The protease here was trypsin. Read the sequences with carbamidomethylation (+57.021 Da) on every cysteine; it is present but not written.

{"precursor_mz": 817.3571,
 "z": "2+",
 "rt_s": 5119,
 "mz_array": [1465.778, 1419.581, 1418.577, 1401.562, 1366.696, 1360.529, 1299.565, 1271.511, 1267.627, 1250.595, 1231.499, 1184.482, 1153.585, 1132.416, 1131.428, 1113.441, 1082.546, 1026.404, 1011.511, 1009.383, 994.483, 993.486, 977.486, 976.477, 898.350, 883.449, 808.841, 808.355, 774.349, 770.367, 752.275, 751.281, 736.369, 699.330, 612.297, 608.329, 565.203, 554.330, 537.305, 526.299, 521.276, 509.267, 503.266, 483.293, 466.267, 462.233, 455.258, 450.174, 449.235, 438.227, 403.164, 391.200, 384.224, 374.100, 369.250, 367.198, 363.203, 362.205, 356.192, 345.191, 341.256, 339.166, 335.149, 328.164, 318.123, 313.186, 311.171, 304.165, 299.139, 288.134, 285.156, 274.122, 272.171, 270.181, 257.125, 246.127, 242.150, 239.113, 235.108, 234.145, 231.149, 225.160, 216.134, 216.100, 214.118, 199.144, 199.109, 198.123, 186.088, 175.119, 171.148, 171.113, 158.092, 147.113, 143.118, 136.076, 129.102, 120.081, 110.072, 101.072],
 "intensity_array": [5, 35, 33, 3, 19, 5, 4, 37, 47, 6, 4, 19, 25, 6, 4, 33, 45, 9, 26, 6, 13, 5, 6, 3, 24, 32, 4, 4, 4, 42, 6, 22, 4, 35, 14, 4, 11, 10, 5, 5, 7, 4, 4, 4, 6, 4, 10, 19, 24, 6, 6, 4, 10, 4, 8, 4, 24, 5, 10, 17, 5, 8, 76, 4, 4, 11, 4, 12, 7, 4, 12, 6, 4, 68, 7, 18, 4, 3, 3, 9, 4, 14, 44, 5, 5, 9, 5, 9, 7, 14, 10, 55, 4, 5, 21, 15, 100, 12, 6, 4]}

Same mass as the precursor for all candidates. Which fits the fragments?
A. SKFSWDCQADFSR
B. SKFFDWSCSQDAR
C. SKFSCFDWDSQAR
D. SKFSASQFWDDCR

D fits best.

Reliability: near certain, 99%
Identified fragments: 101.07 imm Q | 120.08 imm F | 158.09 y1-NH3 | 175.12 y1 | 198.12 b2-H2O | 199.11 b2-NH3 | 216.13 b2 | 318.12 y2-NH3 | 335.15 y2 | 345.19 b3-H2O | 363.20 b3 | 450.17 y3 | 503.27 b5-H2O | 521.28 b5 | 565.20 y4 | 751.28 y5 | 808.36 precursor-H2O^2 | 808.84 precursor-NH3^2 | 898.35 y6 | 1009.38 y7-NH3 | 1026.40 y7 | 1113.44 y8 | 1184.48 y9 | 1271.51 y10 | 1299.57 b11 | 1401.56 y11-NH3 | 1418.58 y11 | 1419.58 y11 isotope